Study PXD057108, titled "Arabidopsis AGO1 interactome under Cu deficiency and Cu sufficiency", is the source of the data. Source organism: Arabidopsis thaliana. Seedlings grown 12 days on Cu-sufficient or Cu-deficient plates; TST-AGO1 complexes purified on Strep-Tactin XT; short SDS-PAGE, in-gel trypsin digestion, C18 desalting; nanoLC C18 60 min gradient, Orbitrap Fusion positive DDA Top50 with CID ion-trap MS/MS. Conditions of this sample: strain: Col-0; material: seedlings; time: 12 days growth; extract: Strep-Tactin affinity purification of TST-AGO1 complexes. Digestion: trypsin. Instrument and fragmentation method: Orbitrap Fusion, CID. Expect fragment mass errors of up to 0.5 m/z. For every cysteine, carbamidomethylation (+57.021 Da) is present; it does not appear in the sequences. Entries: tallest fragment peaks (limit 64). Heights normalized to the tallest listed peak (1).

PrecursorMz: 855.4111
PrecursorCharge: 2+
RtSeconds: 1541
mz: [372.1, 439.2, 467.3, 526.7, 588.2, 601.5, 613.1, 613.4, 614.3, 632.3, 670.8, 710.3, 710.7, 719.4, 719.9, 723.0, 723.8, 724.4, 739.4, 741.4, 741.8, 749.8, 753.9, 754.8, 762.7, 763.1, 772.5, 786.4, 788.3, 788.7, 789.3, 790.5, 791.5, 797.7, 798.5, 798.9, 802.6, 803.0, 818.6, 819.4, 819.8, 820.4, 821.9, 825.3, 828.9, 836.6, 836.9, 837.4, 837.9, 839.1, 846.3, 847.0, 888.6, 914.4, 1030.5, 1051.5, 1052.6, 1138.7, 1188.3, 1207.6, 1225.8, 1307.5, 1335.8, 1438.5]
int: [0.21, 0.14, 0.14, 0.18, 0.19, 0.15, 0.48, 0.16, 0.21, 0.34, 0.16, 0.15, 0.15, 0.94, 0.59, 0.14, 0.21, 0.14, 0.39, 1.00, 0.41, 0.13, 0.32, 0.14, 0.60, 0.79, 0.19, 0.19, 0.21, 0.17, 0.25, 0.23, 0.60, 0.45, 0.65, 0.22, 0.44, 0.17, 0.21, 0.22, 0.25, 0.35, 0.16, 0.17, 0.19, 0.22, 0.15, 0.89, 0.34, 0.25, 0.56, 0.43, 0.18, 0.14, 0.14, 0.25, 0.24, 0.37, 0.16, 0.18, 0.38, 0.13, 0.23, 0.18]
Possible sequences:
1) ANSPDSSYQKQEISR | firm, 99%
Formula: C70H112N22O28; Error: +3.5 ppm; Bond coverage: 9 of 14; Order not shown by the fragments: A1-N2, Q9-K10, Q11-E12, I13-R15
Explained peaks: 467.3 is b5-H2O; 613.4 is y10 2+; 632.3 is y5; 670.8 is y11 2+; 719.4 is y12 2+; 763.1 is y13 2+; 846.3 is prec-H2O 2+; 888.6 is y7; 1051.5 is y8; 1138.7 is y9; 1207.6 is y10-H2O; 1225.8 is y10; 1335.8 is b12